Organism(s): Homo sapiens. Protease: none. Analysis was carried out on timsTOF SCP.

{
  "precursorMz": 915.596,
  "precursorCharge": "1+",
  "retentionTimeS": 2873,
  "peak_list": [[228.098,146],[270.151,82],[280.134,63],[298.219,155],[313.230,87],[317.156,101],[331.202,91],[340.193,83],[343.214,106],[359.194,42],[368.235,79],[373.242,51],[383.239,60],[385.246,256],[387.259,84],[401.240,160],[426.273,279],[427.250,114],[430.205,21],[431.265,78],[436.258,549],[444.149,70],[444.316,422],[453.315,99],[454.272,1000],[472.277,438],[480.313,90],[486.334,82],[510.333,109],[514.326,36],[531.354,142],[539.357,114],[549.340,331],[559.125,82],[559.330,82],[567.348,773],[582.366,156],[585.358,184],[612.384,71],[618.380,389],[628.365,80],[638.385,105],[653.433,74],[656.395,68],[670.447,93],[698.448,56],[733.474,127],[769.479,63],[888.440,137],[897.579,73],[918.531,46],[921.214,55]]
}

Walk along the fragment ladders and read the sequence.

The precursor at m/z 915.596 with charge 1+ has a neutral mass of 914.589 Da.

y ions: C-terminus first, starting mass water plus a proton (19.018):
y? 444.316: +425.298 = an open gap
y? 531.354: +87.038 = S
y? 618.380: +87.026 = S
The whole peptide (MH+) lies 297.22 above the last y ion, matching an open gap

The b-ion series, read from the N-terminus, with a start of 1.007 (one proton):
b? 298.219: +297.212 = an open gap
b? 385.246: +87.027 = S
b? 472.277: +87.031 = S
b? 585.358: +113.081 = L/I
b? 698.448: +113.090 = L/I
b? 769.479: +71.031 = A
Gap from the last b ion to MH+ - H2O: 128.11 = K

So far the sequence reads [297.212]SSLLAK, with masses in place of the unread parts. L = Leu or Ile.

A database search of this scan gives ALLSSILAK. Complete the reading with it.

ALL weighs 297.205, for the gap of 297.212.
The peptide's calculated mass is 914.580 Da.

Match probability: 99%
Marked peaks: 298.219 -> b3 | 385.246 -> b4 | 401.240 -> int LLSS | 444.316 -> y4 | 454.272 -> b5-18 | 472.277 -> b5 | 514.326 -> y5-17 | 531.354 -> y5 | 567.348 -> b6-18 | 585.358 -> b6 | 618.380 -> y6 | 670.447 -> a7 | 698.448 -> b7 | 769.479 -> b8 | 897.579 -> precursor-18